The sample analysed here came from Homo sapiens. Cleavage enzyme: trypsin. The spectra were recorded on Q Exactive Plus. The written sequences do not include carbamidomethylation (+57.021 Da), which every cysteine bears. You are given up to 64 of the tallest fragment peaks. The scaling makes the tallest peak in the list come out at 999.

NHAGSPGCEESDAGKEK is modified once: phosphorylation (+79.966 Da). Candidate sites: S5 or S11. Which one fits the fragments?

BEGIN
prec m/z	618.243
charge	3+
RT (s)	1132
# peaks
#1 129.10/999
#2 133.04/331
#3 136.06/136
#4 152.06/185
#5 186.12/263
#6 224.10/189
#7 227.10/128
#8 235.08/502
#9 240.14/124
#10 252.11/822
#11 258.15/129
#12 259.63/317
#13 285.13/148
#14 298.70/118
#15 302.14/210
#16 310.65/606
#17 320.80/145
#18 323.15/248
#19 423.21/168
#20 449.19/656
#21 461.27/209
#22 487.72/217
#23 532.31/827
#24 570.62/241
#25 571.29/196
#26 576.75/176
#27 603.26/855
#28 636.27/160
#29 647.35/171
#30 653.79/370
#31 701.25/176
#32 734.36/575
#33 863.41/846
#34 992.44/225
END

Take y12^2+ at 653.79, y7 at 734.36 and y8 at 863.41: this evidence fits S5 and not S11. NHAGS[Phospho]PGCEESDAGKEK, with S5 as the site.

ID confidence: very strong, 99%
Annotated peaks: y1-18 at 129.10 | imm(C(cam)) at 133.04 | int. GK at 186.12 | b2-17 at 235.08 | b2 at 252.11 | y2-18 at 258.15 | b7-98^2+ at 302.14 | b3 at 323.15 | y8-18^2+ at 423.21 | b5-98 at 449.19 | y4 at 461.27 | y9-18^2+ at 487.72 | y5 at 532.31 | y10^2+ at 576.75 | b7-98 at 603.26 | y6 at 647.35 | y12^2+ at 653.79 | b7 at 701.25 | y7 at 734.36 | y8 at 863.41 | y9 at 992.44